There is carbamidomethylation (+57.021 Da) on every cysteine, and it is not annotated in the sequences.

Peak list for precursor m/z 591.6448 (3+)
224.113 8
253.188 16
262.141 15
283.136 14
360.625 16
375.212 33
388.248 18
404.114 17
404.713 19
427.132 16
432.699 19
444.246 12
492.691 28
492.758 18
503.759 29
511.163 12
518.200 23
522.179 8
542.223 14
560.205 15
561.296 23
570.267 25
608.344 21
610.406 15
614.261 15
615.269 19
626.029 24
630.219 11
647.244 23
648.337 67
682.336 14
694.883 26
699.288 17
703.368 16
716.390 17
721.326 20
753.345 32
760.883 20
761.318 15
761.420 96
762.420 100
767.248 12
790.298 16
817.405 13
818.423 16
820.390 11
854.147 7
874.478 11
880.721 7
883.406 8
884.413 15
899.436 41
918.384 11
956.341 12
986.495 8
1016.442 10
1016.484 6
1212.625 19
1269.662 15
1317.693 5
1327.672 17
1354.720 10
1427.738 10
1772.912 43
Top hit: (+26)-ILDKCNEIISWLDK, 0.80
Precursor neutral mass: 1771.913 Da
Peak identities: 761.42 y6, 648.34 y5, 899.44 b7, 561.30 y4, 518.20 int. DKCN, 760.88 y12^2+, 1212.63 b10, 703.37 y11^2+, 253.19 b2, 262.14 y2, 817.41 y13^2+

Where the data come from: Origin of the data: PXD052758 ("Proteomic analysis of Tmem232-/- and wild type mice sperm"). Species: Mus musculus. Conditions of this sample: material: sperm from caudal epididymis; time: 8 weeks old; multiplexed genotypes: Tmem232 knockout and wild type. Protein cleavage by trypsin. The instrument was timsTOF Pro. Charge deconvolution was applied to those fragments whose charge was readable.